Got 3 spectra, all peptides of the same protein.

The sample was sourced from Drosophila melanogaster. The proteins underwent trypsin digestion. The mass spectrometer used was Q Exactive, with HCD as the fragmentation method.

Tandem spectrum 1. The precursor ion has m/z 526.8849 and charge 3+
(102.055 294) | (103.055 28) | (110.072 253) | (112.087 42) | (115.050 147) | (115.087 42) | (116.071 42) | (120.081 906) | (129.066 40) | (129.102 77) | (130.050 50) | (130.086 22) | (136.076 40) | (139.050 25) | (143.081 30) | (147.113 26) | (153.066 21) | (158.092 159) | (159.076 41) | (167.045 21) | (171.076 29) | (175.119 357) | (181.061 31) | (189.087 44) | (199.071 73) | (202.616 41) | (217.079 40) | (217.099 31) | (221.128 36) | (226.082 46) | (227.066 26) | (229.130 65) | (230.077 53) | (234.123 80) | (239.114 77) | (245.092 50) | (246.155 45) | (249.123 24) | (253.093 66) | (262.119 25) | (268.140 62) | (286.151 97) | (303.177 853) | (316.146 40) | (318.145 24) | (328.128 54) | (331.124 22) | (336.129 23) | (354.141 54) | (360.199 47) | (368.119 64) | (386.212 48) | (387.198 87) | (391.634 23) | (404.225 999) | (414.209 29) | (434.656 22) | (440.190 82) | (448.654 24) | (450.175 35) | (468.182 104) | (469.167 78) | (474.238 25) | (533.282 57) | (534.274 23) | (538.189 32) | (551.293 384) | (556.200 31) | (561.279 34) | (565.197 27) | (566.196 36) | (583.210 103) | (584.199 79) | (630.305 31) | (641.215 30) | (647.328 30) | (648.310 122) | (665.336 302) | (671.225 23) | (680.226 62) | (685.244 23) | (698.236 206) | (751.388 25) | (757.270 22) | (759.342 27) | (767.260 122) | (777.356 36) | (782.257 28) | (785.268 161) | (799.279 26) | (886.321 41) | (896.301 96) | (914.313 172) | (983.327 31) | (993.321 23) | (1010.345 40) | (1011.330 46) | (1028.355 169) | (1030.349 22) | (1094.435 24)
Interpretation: GGDTHDDSENFTGAR (0.99)
Annotation: 175.119 (y1 +R), 246.155 (y2 +A), 303.177 (y3 +G), 404.225 (y4 +T), 202.616 (y4++), 551.293 (y5 +F), 665.336 (y6 +N), 115.050 (b2 +GG), 230.077 (b3 +D), 331.124 (b4 +T), 468.182 (b5 +H), 583.210 (b6 +D), 698.236 (b7 +D), 785.268 (b8 +S), 914.313 (b9 +E), 1028.355 (b10 +N), 158.092 (y1-NH3), 229.130 (y2-NH3), 286.151 (y3-NH3), 386.212 (y4-H2O), 387.198 (y4-NH3), 533.282 (y5-H2O), 647.328 (y6-H2O), 648.310 (y6-NH3), 777.356 (y7-NH3), 1094.435 (y10-NH3), 450.175 (b5-H2O), 565.197 (b6-H2O), 680.226 (b7-H2O), 767.260 (b8-H2O), 896.301 (b9-H2O), 448.654 (b9-H2O++), 1010.345 (b10-H2O), 1011.330 (b10-NH3), 440.190 (a5), 757.270 (a8), 886.321 (a9), 129.066 (int. GA), 159.076 (int. TG), 221.128 (int. FT-CO), 234.123 (int. NF-CO), 239.114 (int. TH), 249.123 (int. FT), 253.093 (int. HD), 262.119 (int. NF), 336.129 (int. DTH-H2O), 354.141 (int. DTH), 368.119 (int. HDD), 469.167 (int. DTHD), 102.055 (imm E), 110.072 (imm H), 112.087 (imm R-NH3), 120.081 (imm F)

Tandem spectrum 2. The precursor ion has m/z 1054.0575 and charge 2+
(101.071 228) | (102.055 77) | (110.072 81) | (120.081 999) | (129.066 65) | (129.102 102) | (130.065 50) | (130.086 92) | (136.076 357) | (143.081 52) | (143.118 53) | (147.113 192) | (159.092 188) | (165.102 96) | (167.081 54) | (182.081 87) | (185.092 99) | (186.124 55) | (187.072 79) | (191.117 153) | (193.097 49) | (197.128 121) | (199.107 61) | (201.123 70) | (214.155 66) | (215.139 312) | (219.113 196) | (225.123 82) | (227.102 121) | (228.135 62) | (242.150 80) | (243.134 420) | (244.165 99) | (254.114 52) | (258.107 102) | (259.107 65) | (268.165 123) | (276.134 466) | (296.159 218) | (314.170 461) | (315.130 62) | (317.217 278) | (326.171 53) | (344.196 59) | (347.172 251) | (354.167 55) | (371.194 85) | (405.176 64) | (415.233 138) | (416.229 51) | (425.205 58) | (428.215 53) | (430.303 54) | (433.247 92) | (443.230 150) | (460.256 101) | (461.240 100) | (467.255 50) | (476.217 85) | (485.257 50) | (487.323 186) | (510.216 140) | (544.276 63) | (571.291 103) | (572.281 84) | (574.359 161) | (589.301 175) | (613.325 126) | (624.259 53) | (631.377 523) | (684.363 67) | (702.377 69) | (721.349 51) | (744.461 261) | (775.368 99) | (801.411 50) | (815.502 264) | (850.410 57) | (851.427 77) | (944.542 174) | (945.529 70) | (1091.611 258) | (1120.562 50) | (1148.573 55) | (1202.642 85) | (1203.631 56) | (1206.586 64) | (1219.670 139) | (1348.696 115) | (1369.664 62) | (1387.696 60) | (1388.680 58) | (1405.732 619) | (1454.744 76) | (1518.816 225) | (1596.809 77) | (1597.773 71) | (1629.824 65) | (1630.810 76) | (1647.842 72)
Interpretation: ELAFQIGEQFEALGSGIGIK (0.99)
Annotation: 147.113 (y1 +K), 317.217 (y3 +GI), 430.303 (y4 +I), 487.323 (y5 +G), 574.359 (y6 +S), 631.377 (y7 +G), 744.461 (y8 +L), 815.502 (y9 +A), 944.542 (y10 +E), 1091.611 (y11 +F), 1219.670 (y12 +Q), 1405.732 (y14 +GE), 1518.816 (y15 +I), 243.134 (b2 +EL), 314.170 (b3 +A), 461.240 (b4 +F), 589.301 (b5 +Q), 702.377 (b6 +I), 129.102 (y1-H2O), 130.086 (y1-NH3), 1202.642 (y12-NH3), 225.123 (b2-H2O), 296.159 (b3-H2O), 443.230 (b4-H2O), 571.291 (b5-H2O), 102.055 (a1), 215.139 (a2), 433.247 (a4), 187.072 (int. GE), 191.117 (int. AF-CO), 214.155 (int. QI-CO), 219.113 (int. AF), 228.135 (int. GIG), 242.150 (int. QI), 258.107 (int. EQ), 276.134 (int. FQ), 315.130 (int. GEQ), 347.172 (int. AFQ), 371.194 (int. EALG), 405.176 (int. EQF), 428.215 (int. QIGE), 460.256 (int. LAFQ), 476.217 (int. QFEA), 101.071 (imm Q), 120.081 (imm F)

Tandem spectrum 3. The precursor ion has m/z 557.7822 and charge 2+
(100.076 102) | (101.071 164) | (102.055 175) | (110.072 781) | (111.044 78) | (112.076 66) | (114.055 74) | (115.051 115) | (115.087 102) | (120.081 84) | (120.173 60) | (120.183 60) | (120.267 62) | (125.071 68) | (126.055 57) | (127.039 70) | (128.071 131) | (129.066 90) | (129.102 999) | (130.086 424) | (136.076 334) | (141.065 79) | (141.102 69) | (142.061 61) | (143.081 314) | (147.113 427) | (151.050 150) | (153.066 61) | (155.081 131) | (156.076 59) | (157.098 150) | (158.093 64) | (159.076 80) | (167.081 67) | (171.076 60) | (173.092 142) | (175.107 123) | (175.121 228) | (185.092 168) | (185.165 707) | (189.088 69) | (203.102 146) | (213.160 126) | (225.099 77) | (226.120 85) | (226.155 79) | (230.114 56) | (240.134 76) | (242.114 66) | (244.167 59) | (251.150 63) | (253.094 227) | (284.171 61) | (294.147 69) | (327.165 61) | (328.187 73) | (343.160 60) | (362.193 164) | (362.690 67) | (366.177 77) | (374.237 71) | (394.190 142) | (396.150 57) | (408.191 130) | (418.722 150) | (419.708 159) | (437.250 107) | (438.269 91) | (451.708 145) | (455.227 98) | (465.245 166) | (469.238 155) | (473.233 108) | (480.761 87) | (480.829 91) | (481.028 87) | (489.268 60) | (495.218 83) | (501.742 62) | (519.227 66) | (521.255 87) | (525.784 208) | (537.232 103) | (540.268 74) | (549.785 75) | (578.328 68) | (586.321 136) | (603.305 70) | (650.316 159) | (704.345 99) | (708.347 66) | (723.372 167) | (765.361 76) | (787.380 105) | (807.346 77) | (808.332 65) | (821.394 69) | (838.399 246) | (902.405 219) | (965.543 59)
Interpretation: LVDHLENM[Oxidation]K (0.99)
Annotation: 147.113 (y1 +K), 294.147 (y2 +M[Oxidation]), 408.191 (y3 +N), 537.232 (y4 +E), 650.316 (y5 +L), 787.380 (y6 +H), 394.190 (y6++), 902.405 (y7 +D), 451.708 (y7++), 213.160 (b2 +LV), 328.187 (b3 +D), 465.245 (b4 +H), 578.328 (b5 +L), 129.102 (y1-H2O), 130.086 (y1-NH3), 473.233 (y4-CH4SO), 519.227 (y4-H2O), 586.321 (y5-CH4SO), 362.193 (y6-CH4SO++), 838.399 (y7-CH4SO), 419.708 (y7-CH4SO++), 185.165 (a2), 437.250 (a4), 525.784 (precursor-CH4SO++), 366.177 (int. DHL), 495.218 (int. DHLE), 102.055 (imm E), 110.072 (imm H)

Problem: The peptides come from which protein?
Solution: ATP-dependent RNA helicase DDX47 (pths, Q9VIF6).

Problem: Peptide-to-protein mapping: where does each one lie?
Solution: ELAFQIGEQFEALGSGIGIK (140-159), LVDHLENMK (190-198), GGDTHDDSENFTGAR (464-478).

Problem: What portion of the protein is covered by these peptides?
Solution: In residues: 44 of 507, or 9%.